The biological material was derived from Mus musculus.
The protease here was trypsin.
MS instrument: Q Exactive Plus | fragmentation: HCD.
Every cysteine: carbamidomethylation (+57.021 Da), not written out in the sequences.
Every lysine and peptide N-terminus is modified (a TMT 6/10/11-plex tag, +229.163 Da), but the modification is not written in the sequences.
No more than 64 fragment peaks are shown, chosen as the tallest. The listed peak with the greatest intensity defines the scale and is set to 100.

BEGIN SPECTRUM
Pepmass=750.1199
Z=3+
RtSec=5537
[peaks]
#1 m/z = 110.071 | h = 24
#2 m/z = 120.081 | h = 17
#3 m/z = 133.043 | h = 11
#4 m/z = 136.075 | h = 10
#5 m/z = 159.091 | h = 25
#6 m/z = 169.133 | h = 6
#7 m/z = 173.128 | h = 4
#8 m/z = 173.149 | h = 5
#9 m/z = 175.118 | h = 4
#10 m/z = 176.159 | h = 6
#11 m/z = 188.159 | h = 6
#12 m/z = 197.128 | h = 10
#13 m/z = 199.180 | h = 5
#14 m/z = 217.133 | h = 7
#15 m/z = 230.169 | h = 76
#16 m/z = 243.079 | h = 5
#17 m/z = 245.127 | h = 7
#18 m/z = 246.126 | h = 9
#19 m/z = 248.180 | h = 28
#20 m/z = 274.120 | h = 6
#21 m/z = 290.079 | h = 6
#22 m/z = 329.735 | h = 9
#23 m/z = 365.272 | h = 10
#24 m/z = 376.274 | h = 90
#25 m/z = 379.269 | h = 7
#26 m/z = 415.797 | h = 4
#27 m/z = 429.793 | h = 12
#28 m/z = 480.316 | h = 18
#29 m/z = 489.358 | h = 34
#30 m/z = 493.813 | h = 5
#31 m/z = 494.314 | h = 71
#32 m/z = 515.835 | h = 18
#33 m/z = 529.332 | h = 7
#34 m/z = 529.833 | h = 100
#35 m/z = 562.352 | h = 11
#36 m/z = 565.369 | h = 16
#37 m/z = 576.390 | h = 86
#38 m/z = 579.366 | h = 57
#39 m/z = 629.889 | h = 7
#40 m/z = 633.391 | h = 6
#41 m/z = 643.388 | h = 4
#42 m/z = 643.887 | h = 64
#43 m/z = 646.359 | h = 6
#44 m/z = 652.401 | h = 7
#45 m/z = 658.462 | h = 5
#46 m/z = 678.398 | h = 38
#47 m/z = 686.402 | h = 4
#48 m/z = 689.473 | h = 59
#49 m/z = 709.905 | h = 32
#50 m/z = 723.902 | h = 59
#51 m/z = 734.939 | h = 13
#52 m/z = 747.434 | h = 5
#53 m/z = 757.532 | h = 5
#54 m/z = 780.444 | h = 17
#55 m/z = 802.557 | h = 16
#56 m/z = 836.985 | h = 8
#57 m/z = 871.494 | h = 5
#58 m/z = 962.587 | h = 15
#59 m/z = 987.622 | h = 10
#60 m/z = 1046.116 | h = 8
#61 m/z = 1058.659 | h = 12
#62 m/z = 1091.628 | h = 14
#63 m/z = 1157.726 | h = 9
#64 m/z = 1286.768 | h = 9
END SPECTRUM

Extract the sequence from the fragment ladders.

The precursor m/z of 750.1199 at charge 3+ translates to a neutral mass of 2247.338 Da.

Start at 19.018 (water plus a proton) and follow the y series from the C-terminus:
y1 376.274: +357.256 = K(+229.16)
y2 489.358: +113.084 = L/I
y3 576.390: +87.032 = S
y4 689.473: +113.083 = L/I
y5 802.557: +113.084 = L/I
y6 962.587: +160.030 = C(+57.02)
y7 1091.628: +129.041 = E
From the end of the y ladder to the whole peptide (MH+): 1156.72 = a stretch of undetermined residues

b ladder as read from the N-terminus, with a proton (1.007) as the base:
b2 658.462: +657.455 = a gap (could be A + K(+229.16), after taking off the terminal +229.16, in either order)
b3 757.532: +99.070 = V
b5 987.622: +230.090 = a gap (could be E + T, or M + V, in either order)
b6 1058.659: +71.037 = A
b7 1157.726: +99.067 = V
b8 1286.768: +129.042 = E

Result: [657.455 Da]V[230.090 Da]AVECLLSLK, incomplete where a mass is shown. L = Leu or Ile.

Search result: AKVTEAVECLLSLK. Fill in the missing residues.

657.455 Da is (+229.16)-AK(+229.16), whose residues add up to 657.458.
230.090 Da is TE, whose residues add up to 230.090.
The peptide's calculated mass is 2247.348 Da.

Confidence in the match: very high
Assigned peaks:
376.274	y1
489.358	y2
576.390	y3
689.473	y4
802.557	y5
962.587	y6
1091.628	y7
658.462	b2
329.735	b2++
757.532	b3
379.269	b3++
429.793	b4++
987.622	b5
494.314	b5++
1058.659	b6
529.833	b6++
1157.726	b7
579.366	b7++
1286.768	b8
643.887	b8++
723.902	b9++
780.444	b10++
836.985	b11++
871.494	b12-H2O++
246.126	internal CL-CO
274.120	internal CL
290.079	internal EC
133.043	imm. C(cam)
230.169	tag ion